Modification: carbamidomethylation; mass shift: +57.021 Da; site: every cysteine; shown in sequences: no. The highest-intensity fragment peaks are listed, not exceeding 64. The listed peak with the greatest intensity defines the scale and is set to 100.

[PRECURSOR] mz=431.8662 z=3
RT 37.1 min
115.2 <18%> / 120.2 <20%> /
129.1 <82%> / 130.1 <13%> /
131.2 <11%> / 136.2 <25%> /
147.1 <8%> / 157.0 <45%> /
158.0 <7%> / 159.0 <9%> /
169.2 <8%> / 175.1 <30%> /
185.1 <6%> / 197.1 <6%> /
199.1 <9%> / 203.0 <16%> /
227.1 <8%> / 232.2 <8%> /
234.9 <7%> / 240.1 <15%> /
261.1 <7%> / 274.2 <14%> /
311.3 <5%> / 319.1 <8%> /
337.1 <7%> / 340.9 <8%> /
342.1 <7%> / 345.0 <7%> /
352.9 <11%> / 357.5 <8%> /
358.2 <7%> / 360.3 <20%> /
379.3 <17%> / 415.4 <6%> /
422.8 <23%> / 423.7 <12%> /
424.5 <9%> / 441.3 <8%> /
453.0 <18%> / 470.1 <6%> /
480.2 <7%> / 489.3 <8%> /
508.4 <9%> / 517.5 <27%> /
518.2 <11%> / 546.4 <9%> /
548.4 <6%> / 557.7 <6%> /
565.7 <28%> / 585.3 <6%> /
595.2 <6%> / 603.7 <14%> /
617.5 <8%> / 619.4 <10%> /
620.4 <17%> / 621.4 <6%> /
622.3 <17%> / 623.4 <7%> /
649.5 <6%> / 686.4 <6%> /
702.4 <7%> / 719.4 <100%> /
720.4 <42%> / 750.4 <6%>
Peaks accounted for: 120.2 immonium F | 157.0 y1-H2O | 159.0 immonium W | 175.1 y1 or a2 | 185.1 b2-H2O | 203.0 b2 | 232.2 y2 | 360.3 y6^2+ | 379.3 y3 | 546.4 y9^2+ | 603.7 y10^2+ | 622.3 y5 | 623.4 y5 isotope | 719.4 y6 | 720.4 y6 isotope
Hits:
#1 SDDEKPGWFGR 99%
Modifications: none | Elemental formula: C57H80N16O19 | Theoretical neutral mass: 1292.5786 Da | Precursor error: -1.4 ppm | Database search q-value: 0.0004 | From protein: Signal recognition particle receptor FtsY (ftsY, A0AAX3W9C2) | Protein's organism: Methylorubrum extorquens | Neutral mass: 1292.577 Da | Stretches of unproven order: D3-K5, G7-W8, G10-R11

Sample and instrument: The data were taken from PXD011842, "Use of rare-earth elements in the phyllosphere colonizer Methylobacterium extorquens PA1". The sample comes from Methylorubrum extorquens PA1. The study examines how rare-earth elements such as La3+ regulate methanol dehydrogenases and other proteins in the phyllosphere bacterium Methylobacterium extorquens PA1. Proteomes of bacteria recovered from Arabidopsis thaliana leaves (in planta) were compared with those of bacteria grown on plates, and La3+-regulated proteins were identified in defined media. Sample conditions: strain: PA1; material: bacterial cells; setting: in planta (Arabidopsis thaliana phyllosphere). Enzyme: trypsin. Instrument and fragmentation method: Orbitrap Fusion, HCD. Expect fragment mass errors of up to 0.5 m/z.